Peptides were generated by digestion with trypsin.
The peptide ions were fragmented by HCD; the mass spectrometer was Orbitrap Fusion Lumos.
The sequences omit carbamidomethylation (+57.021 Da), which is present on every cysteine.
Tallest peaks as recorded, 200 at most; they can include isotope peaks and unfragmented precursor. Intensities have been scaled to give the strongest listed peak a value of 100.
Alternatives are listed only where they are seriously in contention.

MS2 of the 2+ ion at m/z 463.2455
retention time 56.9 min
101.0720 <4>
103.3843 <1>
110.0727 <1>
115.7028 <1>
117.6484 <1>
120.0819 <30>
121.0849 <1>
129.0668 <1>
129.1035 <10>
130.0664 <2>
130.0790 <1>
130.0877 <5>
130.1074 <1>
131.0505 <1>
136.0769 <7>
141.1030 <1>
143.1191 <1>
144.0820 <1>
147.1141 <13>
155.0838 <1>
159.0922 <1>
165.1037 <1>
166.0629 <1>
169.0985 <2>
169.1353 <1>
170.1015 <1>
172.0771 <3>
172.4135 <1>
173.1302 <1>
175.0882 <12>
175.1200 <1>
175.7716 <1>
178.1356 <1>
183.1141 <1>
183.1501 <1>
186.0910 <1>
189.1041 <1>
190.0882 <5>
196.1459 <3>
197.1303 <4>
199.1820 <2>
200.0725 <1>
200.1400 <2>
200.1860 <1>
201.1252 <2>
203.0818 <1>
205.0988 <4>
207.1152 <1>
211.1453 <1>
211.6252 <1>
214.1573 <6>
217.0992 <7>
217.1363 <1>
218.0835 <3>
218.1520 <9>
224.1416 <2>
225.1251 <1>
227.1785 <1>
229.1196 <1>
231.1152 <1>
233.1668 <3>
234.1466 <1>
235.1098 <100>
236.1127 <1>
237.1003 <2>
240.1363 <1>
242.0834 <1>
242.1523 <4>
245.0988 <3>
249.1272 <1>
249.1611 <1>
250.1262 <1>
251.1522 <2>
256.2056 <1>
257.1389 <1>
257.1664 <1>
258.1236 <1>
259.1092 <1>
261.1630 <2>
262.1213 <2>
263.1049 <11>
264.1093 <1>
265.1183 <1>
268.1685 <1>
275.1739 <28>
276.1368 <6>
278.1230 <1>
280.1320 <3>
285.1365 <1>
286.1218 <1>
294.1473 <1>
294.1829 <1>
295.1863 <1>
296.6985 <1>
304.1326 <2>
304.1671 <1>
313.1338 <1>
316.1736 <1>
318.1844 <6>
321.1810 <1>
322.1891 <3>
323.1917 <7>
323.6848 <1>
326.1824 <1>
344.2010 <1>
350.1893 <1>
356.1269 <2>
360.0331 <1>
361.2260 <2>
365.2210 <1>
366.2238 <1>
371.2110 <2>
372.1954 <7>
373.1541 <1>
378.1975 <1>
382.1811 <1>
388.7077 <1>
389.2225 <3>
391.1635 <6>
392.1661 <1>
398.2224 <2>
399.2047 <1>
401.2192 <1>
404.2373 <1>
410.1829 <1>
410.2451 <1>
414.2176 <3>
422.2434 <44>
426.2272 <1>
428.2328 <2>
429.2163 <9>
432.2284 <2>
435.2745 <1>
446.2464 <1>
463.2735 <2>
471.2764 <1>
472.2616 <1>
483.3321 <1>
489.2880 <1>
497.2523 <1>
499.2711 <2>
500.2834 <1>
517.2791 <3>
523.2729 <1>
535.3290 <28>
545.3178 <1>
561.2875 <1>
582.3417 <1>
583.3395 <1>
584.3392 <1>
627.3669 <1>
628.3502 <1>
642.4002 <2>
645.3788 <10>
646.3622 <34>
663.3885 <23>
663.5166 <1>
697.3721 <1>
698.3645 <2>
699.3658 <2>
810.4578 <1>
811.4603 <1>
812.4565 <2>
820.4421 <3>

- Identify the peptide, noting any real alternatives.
  DFQIFGAK (prob. 99%)

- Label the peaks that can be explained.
  147.1141 is y_1 +K, 218.1520 is y_2 +A, 275.1739 is y_3 +G, 422.2434 is y_4 +F, 211.6252 is y_4++, 535.3290 is y_5 +I, 268.1685 is y_5++, 663.3885 is y_6 +Q, 810.4578 is y_7 +F, 263.1049 is b_2 +DF, 391.1635 is b_3 +Q, 129.1035 is y_1-H2O, 130.0877 is y_1-NH3, 200.1400 is y_2-H2O, 201.1252 is y_2-NH3, 646.3622 is y_6-NH3, 323.6848 is y_6-NH3++, 373.1541 is b_3-H2O, 235.1098 is a_2, 129.0668 is internal-GA, 205.0988 is internal-FG, 214.1573 is internal-QI-CO, 233.1668 is internal-IF-CO, 242.1523 is internal-QI, 261.1630 is internal-IF, 276.1368 is internal-FQ, 318.1844 is internal-IFG, 389.2225 is internal-FQI, 446.2464 is internal-QIFG, 101.0720 is imm. Q, 120.0819 is imm. F, 121.0849 is imm. F M+1, 236.1127 is a_2 M+1, 264.1093 is b_2 M+1, 392.1661 is b_3 M+1